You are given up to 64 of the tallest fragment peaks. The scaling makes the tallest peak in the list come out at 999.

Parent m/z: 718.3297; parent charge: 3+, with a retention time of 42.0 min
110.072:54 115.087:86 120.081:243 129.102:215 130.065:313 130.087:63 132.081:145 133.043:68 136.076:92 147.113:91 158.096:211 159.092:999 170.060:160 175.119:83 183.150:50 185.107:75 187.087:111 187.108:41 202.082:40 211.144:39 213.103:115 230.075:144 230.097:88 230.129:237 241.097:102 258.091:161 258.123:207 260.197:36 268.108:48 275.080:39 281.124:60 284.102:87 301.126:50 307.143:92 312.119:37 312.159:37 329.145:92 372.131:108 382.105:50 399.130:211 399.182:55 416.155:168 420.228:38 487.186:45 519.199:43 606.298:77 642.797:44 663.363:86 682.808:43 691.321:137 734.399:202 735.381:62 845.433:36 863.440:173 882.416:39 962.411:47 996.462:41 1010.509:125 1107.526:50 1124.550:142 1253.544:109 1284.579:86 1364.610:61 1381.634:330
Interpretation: WAWNDVPC(cam)NFEASRIC(cam)K
Est. probability: 99%
PTMs: carbamidomethylation on C8 and carbamidomethylation on C16 | Precursor error: +2.5 ppm | Matched intensity: 60% | Bond coverage: 11 of 16 | Observed mass: 2151.967 Da
Fragment assignments:
mz,ion
147.113,y1
307.143,y2
420.228,y3
663.363,y5
734.399,y6
863.440,y7
1010.509,y8
1124.550,y9
1284.579,y10
642.797,y10^2
1381.634,y11
691.321,y11^2
258.123,b2
129.102,y1-18
130.087,y1-17
845.433,y7-18
1107.526,y9-17
1364.610,y11-17
682.808,y11-17^2
230.129,a2
230.097,int. PC(cam)-28
258.091,int. PC(cam)
275.080,int. C(cam)N
329.145,int. NDV
372.131,int. PC(cam)N
416.155,int. WND
519.199,int. PC(cam)NF
120.081,immonium F
133.043,immonium C(cam)
159.092,immonium W

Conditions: Recorded for this sample: run type: standard. Fragmentation technique: HCD. No biological sample was used; the peptides were synthesised.